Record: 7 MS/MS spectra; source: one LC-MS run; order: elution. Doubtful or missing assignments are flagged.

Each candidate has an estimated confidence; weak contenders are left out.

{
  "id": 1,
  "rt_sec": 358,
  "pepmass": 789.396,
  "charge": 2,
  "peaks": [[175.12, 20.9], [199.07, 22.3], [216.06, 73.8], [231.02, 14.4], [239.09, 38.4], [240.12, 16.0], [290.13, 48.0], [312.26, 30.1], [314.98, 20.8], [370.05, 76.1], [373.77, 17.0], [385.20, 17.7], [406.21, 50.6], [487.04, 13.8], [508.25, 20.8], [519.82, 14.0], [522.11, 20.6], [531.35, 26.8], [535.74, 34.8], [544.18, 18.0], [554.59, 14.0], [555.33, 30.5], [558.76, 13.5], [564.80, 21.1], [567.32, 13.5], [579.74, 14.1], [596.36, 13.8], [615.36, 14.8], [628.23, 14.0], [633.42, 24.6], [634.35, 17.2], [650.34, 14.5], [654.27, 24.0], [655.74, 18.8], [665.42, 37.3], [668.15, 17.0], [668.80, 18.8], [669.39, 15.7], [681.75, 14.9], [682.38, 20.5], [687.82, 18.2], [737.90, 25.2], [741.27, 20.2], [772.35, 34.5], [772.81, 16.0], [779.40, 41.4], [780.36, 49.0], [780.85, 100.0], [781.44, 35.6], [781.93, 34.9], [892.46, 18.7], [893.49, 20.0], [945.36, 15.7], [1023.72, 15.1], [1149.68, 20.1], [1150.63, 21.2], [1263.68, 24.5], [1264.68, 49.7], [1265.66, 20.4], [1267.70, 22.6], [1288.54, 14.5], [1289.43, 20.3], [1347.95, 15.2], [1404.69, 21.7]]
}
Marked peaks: 175.12 y1, 312.26 y2, 665.42 y5, 779.40 y6, 892.46 y7, 1149.68 y10, 1263.68 y11, 216.06 b2, 199.07 b2-NH3, 555.33 b6-H2O, 780.85 parent-H2O 2+
Assignment: SQVNGSLINHSEHR [high, 99%]

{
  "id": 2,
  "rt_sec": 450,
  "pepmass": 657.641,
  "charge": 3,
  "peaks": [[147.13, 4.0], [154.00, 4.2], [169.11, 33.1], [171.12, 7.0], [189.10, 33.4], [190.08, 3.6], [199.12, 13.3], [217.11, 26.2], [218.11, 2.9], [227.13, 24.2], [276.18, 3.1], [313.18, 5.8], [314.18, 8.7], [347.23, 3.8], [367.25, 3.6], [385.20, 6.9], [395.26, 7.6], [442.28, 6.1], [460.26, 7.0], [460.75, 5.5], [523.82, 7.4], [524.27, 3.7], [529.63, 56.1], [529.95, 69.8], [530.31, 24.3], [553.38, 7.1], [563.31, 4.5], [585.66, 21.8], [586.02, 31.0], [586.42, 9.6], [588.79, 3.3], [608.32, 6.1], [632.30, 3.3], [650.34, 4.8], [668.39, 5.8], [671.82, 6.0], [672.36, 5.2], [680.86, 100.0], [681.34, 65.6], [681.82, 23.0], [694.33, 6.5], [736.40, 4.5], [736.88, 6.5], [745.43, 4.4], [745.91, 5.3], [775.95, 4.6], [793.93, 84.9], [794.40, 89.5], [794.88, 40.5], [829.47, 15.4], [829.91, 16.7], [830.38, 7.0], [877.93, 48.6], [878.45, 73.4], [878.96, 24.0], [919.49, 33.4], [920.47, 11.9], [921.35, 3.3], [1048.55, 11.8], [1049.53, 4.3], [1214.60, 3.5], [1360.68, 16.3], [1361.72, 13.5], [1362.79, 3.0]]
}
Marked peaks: 147.13 y1, 276.18 y2, 347.23 y3, 563.31 y5, 694.33 y6, 919.49 y8, 460.26 y8 2+, 1048.55 y9, 588.79 y10 2+, 632.30 y11 2+, 1360.68 y12, 680.86 y12 2+, 745.43 y13 2+, 793.93 y14 2+, 529.95 y14 3+, 829.47 y15 2+, 877.93 y16 2+, 586.02 y16 3+, 217.11 b2, 314.18 b3, 385.20 b4, 671.82 y12-H2O 2+, 736.40 y13-H2O 2+, 199.12 b2-H2O, 367.25 b4-H2O, 189.10 a2, 920.47 y8 isotope, 1049.53 y9 isotope, 1361.72 y12 isotope
Assignment: SEPAPEPSKEPQMSEAEK [high, 99%]

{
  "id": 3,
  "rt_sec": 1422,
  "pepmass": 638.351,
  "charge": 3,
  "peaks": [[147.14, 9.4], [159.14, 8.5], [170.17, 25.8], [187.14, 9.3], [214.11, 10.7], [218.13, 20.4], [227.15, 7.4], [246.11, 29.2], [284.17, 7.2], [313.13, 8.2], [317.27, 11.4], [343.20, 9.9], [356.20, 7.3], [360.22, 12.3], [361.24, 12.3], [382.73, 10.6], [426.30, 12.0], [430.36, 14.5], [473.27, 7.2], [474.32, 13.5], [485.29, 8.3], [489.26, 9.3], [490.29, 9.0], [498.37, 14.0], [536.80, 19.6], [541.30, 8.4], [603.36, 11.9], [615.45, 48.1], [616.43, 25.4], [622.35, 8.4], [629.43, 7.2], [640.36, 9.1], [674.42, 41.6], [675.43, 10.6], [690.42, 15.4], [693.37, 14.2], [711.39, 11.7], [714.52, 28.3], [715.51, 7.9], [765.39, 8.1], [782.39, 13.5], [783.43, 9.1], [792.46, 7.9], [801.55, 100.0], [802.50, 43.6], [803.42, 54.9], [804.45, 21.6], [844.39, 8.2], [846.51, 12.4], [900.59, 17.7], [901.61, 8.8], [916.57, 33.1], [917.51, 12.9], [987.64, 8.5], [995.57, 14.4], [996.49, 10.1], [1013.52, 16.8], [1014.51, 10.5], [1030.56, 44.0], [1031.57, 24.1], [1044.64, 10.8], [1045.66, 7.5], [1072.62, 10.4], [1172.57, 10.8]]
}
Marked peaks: 147.14 y1, 317.27 y3, 159.14 y3 2+, 430.36 y4, 615.45 y6, 714.52 y7, 801.55 y8, 900.59 y9, 987.64 y10, 1044.64 y11, 541.30 b5, 640.36 b6, 711.39 b7, 356.20 b7 2+, 782.39 b8, 1013.52 b11, 426.30 b4-H2O, 622.35 b6-H2O, 693.37 b7-H2O, 765.39 b8-NH3, 995.57 b11-H2O, 498.37 b11-H2O 2+, 616.43 y6 isotope, 715.51 y7 isotope, 802.50 y8 isotope, 901.61 y9 isotope, 996.49 b11-H2O isotope, 1014.51 b11 isotope, 1045.66 y11 isotope
Assignment: EAKDPVAASGSVSVGQIGLK [high, 99%]

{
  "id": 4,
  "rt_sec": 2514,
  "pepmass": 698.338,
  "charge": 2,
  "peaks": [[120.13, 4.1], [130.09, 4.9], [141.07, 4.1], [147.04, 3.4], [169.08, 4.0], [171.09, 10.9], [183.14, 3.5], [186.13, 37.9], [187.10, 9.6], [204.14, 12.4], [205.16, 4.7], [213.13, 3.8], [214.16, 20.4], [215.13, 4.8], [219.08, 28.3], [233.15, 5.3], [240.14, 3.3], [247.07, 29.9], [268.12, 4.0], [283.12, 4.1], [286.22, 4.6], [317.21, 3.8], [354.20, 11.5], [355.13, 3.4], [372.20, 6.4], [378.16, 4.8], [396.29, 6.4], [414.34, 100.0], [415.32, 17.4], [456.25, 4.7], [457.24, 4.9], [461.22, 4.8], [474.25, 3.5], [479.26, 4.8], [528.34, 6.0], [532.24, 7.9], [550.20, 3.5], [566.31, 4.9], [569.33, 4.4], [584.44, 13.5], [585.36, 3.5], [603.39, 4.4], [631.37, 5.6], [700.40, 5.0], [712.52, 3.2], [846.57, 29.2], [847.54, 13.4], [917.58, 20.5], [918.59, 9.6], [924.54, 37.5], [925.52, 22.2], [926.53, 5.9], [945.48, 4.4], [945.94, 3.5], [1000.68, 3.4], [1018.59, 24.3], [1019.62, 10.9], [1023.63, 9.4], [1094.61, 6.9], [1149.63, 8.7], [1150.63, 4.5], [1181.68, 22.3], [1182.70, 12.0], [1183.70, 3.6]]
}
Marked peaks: 147.04 y1, 204.14 y2, 317.21 y3, 414.34 y4, 584.44 y6, 846.57 y8, 917.58 y9, 1018.59 y10, 1149.63 y11, 247.07 b2, 378.16 b3, 479.26 b4, 550.20 b5, 130.09 y1-NH3, 186.13 y2-H2O, 396.29 y4-H2O, 1000.68 y10-H2O, 461.22 b4-H2O, 532.24 b5-H2O, 219.08 a2, 120.13 immonium F, 415.32 y4 isotope, 585.36 y6 isotope, 847.54 y8 isotope, 918.59 y9 isotope, 1019.62 y10 isotope, 1150.63 y11 isotope
Assignment: DMMTAFDGIPLGK [high, 99%]

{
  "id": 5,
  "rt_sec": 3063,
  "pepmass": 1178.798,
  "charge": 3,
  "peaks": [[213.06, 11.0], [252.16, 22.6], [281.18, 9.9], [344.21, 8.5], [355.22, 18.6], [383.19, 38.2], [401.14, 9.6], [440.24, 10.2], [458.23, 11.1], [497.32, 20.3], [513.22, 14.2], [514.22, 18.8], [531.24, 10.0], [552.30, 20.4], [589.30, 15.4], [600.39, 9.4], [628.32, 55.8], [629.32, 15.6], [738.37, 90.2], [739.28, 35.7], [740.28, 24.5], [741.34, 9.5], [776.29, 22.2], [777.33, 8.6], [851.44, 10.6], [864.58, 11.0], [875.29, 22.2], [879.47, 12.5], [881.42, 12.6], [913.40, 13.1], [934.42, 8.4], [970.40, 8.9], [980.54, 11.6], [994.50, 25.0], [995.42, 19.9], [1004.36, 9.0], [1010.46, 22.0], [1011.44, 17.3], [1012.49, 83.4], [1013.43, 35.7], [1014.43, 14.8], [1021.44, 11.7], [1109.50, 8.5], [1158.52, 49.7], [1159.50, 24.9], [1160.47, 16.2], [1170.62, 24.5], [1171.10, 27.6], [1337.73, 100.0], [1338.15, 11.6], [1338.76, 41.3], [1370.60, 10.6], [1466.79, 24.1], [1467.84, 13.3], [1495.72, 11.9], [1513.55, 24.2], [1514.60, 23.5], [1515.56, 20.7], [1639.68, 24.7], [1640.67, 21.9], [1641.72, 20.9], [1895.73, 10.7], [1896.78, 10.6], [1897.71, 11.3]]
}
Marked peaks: 281.18 y2, 738.37 y7, 1513.55 y16, 1895.73 y20, 881.42 b12, 1012.49 b13, 1109.50 b14, 1639.68 b20, 994.50 b13-H2O, 739.28 y7 isotope, 995.42 b13-H2O isotope, 1013.43 b13 isotope, 1514.60 y16 isotope, 1640.67 b20 isotope, 1896.78 y20 isotope
Assignment: SAGGPPGGGEGGMPPGMGGMPPGMPGMGGMGGMPDMGGMM [low, 60%]

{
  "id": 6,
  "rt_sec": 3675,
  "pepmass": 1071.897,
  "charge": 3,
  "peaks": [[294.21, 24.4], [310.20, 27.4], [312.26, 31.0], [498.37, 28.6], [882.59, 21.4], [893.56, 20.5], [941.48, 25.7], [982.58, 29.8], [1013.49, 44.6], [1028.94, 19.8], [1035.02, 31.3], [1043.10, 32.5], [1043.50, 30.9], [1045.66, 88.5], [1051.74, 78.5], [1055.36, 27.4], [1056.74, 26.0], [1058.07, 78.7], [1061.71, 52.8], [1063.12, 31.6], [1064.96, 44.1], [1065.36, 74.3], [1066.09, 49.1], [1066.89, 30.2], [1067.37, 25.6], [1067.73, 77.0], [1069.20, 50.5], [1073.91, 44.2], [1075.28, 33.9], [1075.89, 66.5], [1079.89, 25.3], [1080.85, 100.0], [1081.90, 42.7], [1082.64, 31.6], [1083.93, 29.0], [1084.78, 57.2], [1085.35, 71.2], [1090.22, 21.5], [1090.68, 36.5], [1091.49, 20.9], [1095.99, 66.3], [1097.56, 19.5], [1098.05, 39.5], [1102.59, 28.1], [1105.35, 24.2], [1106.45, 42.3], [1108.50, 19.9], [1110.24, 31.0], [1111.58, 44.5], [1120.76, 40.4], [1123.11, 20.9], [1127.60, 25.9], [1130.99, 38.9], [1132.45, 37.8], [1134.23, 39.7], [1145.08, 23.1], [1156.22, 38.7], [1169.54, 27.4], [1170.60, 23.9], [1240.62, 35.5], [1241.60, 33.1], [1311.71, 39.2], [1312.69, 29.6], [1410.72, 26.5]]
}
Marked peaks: 310.20 y2, 941.48 y8, 1169.54 y10, 1240.62 y11, 1311.71 y12, 1410.72 y13, 312.26 b3, 498.37 b5, 893.56 b9, 1080.85 b22 2+, 294.21 b3-H2O, 1066.09 parent-H2O 3+, 1170.60 y10 isotope, 1241.60 y11 isotope, 1312.69 y12 isotope
Assignment: IVVVSPPNSSGNIDPLTIVAADLC[+57.0215]GATEIYK [fairly high, 90%]

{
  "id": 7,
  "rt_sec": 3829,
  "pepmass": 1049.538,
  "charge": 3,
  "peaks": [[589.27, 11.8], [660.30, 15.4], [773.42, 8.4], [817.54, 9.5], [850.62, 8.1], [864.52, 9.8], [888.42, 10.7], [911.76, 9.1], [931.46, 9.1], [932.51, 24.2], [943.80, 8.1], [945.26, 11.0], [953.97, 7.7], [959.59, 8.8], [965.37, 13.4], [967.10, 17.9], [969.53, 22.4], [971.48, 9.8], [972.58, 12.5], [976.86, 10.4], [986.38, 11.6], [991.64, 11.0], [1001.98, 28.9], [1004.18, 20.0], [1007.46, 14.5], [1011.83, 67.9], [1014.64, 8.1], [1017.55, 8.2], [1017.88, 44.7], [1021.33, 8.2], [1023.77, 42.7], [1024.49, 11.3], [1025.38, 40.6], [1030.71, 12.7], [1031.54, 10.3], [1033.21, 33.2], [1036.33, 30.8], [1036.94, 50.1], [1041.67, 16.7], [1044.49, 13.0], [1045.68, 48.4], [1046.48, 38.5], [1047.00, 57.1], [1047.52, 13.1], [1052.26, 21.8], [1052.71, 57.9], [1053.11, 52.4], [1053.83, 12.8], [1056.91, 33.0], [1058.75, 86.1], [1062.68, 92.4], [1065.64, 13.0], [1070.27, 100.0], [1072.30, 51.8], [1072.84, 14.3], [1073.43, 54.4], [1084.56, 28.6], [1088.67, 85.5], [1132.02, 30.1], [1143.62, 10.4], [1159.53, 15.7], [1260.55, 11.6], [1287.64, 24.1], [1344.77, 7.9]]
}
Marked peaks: 817.54 y7, 1260.55 y11, 660.30 b6, 1143.62 b11, 931.46 y8 or b9, 1044.49 y9 or b10, 1052.26 y19 2+ or b20 2+, 1287.64 b24 2+ or y24 2+
Assignment: KLTDDSDVGLVLVSDDITESINDELTALR [fairly high, 90%]

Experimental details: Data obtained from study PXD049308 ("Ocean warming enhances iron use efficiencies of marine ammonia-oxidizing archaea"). Sample: Nitrosopumilus maritimus SCM1. The sample: strain: SCM1; material: whole cells; medium: trace metal clean medium with 1 mM ammonia. The proteins underwent trypsin digestion. The spectra were recorded on Orbitrap Fusion. Fragments were measured at unit resolution, so match them within 0.5 m/z.